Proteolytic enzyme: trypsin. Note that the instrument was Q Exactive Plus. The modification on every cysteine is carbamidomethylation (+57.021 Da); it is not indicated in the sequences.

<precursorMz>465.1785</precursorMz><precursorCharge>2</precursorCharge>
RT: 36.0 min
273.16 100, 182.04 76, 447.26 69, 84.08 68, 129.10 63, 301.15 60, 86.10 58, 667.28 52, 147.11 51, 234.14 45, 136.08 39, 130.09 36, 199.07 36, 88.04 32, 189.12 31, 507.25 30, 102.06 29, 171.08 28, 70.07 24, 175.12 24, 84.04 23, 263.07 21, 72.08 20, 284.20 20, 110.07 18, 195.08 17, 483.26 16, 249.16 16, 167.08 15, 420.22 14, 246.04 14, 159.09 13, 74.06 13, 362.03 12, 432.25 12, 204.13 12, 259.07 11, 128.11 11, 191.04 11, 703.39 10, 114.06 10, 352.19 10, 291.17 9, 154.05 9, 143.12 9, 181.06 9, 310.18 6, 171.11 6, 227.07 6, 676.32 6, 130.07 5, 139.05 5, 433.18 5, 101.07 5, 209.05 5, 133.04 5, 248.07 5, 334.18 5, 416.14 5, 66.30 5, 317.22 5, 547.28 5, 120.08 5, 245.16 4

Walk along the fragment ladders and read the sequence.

The precursor has m/z 465.1785 and charge 2+, which gives a neutral mass of 928.342 Da.

y-ion series, C-terminus onward, starting at 19.018 (water plus a proton):
y1 147.11: +128.09 = K
y2 234.14: +87.03 = S
y3 420.22: +186.08 = W
y4 507.25: +87.03 = S
y5 667.28: +160.03 = C(+57.02)
What remains between the final y ion and the whole peptide (MH+)? 262.07 = a gap that could be D + M(+15.99), or M + M

Together the steps give [gap 262.07]CSWSK, with each open stretch written as its mass.

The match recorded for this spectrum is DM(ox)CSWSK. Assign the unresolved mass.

Gap 262.07 -> DM(ox) (262.062)
Total: 928.342 Da calculated, 928.342 Da from the precursor.

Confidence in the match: firm, 99%
Marked peaks: 84.08 is immonium K-NH3; 88.04 is a1; 129.10 is y1-H2O; 130.09 is y1-NH3; 133.04 is immonium C(cam); 147.11 is y1; 159.09 is immonium W; 199.07 is b2-CH4SO; 234.14 is y2; 263.07 is b2; 420.22 is y3; 433.18 is precursor-CH4SO^2; 507.25 is y4; 667.28 is y5